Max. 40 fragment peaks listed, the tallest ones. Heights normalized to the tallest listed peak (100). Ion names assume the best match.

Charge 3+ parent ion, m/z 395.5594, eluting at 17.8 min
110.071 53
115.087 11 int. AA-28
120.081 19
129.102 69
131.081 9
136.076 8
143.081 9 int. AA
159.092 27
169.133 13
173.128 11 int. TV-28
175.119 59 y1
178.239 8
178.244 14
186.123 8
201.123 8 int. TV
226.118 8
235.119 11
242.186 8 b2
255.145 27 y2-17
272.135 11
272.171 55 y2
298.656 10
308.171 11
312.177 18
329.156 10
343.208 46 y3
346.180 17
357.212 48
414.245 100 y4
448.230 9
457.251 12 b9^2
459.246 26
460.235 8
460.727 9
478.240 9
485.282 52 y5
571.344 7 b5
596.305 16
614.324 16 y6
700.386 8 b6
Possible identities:
1. LKTVEEAAAPR | 99%
Modifications: none | Chemical formula: C51H89N15O17 | Monoisotopic mass: 1183.6561 Da | Share of listed intensity explained: 49% | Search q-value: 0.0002 | From protein: Calcium/calmodulin-dependent protein kinase type IV (CAMK4, Q16566) | Location: 441-451 | Protein's organism: Homo sapiens

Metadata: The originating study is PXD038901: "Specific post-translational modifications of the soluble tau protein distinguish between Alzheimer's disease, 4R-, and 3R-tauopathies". This sample is of Homo sapiens origin. The enzyme used for digestion was trypsin. Mass spectrometer: Orbitrap Fusion Lumos. Fragmentation method: HCD.